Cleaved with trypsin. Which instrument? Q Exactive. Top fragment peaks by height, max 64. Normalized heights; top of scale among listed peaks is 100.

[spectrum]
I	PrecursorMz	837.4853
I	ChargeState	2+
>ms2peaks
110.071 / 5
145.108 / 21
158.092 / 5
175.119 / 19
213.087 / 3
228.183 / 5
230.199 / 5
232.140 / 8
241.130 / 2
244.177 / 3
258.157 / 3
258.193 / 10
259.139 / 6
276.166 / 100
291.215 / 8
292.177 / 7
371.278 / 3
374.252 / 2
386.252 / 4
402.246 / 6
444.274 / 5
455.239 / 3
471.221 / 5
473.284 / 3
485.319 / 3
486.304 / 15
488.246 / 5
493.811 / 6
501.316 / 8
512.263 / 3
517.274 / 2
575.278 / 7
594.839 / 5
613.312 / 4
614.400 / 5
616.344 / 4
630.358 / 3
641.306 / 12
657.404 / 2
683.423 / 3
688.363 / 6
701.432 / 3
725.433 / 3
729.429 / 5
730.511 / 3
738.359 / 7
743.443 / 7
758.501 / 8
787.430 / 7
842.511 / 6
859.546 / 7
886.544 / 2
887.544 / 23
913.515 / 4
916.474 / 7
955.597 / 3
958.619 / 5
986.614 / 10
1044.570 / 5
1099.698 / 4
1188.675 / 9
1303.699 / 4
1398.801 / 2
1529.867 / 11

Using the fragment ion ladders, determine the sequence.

Precursor at m/z 837.4853 and 2+, hence neutral mass 1672.956 Da.

The y ions, taken from the C-terminus, build up from water plus a proton (19.018):
y1 175.119: +156.101 = R
y2 276.166: +101.047 = T
y4 488.246: +212.080 = a gap that could be D + P
y5 575.278: +87.032 = S
y6 688.363: +113.085 = L/I
y7 787.430: +99.067 = V
y8 916.474: +129.044 = E
y9 1188.675: +272.201 = K(+144.10)
y10 1303.699: +115.024 = D
Remaining mass between the last y ion and MH+: 370.26 = perhaps L/I + L/I, after taking off the terminal +144.10

b series, reading in from the N-terminus, initial value a proton (1.007):
b1 258.193: +257.186 = L/I with the terminal +144.10
b2 371.278: +113.085 = L/I
b3 486.304: +115.026 = D
b4 758.501: +272.197 = K(+144.10)
b5 887.544: +129.043 = E
b6 986.614: +99.070 = V
b7 1099.698: +113.084 = L/I
b? 1398.801: +299.103 = an unread stretch
Final b -> MH+ less water: 257.15 = a gap that could be R + T

Putting the steps together: [iTRAQ4plex]-LLDK[iTRAQ4plex]EVLS[212.080 Da]TR. This is not a full sequence. L is written for L/I.

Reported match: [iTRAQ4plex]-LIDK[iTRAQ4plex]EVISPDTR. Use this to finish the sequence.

The gap of 212.080 is PD, calculated 212.080.
Peptide mass: 1672.960 Da (calculated).

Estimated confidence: 0.99
Identified fragments: [(145.108, "whole tag"), (158.092, "y1-17"), (175.119, "y1"), (213.087, "int. PD"), (230.199, "a1"), (258.157, "y2-18"), (258.193, "b1"), (259.139, "y2-17"), (276.166, "y2"), (371.278, "b2"), (374.252, "int. K[iTRAQ4plex]E-28"), (402.246, "int. K[iTRAQ4plex]E"), (471.221, "y4-17"), (486.304, "b3"), (488.246, "y4"), (493.811, "b6(2+)"), (501.316, "int. IDK[iTRAQ4plex]"), (517.274, "int. DK[iTRAQ4plex]E"), (575.278, "y5"), (594.839, "y9(2+)"), (614.400, "int. K[iTRAQ4plex]EVI"), (616.344, "int. DK[iTRAQ4plex]EV"), (630.358, "int. IDK[iTRAQ4plex]E"), (688.363, "y6"), (730.511, "a4"), (758.501, "b4"), (787.430, "y7"), (859.546, "a5"), (887.544, "b5"), (916.474, "y8"), (958.619, "a6"), (986.614, "b6"), (1099.698, "b7"), (1188.675, "y9"), (1303.699, "y10"), (1398.801, "b10")]